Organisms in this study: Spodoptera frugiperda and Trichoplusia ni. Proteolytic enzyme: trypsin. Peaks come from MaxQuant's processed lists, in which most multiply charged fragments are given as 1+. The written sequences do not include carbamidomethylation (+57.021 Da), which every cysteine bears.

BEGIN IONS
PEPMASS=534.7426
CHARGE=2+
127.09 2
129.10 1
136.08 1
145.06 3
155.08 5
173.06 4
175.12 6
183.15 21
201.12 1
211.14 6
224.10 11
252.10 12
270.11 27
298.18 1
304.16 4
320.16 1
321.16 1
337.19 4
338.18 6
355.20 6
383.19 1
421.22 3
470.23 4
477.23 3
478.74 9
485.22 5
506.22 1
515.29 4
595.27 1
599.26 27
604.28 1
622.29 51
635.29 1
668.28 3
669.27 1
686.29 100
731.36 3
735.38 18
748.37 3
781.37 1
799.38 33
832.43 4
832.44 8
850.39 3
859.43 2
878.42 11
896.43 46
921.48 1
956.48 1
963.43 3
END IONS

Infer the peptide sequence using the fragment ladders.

The precursor m/z of 534.7426 at charge 2+ translates to a neutral mass of 1067.471 Da.

The y-ion series, read from the C-terminus, with a start of 19.018 (water plus a proton):
y1 175.12: +156.10 = R
y2 338.18: +163.06 = Y
y3 485.22: +147.04 = M(+15.99)
y4 599.26: +114.04 = N
y5 686.29: +87.03 = S
y6 799.38: +113.09 = L/I
y7 896.43: +97.05 = P
Last y ion to MH+: 172.05 = perhaps D + G (order unknown)

From a start of one proton (1.007), the b ions read from the N-terminal end:
b2 173.06: +172.05 = perhaps D + G (order unknown)
b3 270.11: +97.05 = P
b4 383.19: +113.08 = L/I
b5 470.23: +87.04 = S

Reading, N- to C-terminus: (172.05 Da)PLSNM[+15.9949]YR (unresolved stretches are given as masses). Mass does not tell L from I, so L stands for either.

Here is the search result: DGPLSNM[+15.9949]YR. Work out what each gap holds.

172.05: DG, 172.048 by calculation
Peptide mass: 1067.471 Da (calculated).

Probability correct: 0.99
Assigned peaks: 127.09 -> internal GP-CO; 136.08 -> imm. Y; 145.06 -> a2; 155.08 -> internal GP; 173.06 -> b2; 175.12 -> y1; 183.15 -> internal PL-CO; 201.12 -> internal LS; 211.14 -> internal PL; 252.10 -> b3-H2O; 270.11 -> b3; 298.18 -> internal PLS; 338.18 -> y2; 355.20 -> a4; 383.19 -> b4; 421.22 -> y3-CH4SO; 470.23 -> b5; 477.23 -> y8(2+); 485.22 -> y3; 599.26 -> y4; 622.29 -> y5-CH4SO; 668.28 -> y5-H2O; 669.27 -> y5-NH3; 686.29 -> y5; 735.38 -> y6-CH4SO; 781.37 -> y6-H2O; 799.38 -> y6; 832.43 -> y7-CH4SO; 878.42 -> y7-H2O; 896.43 -> y7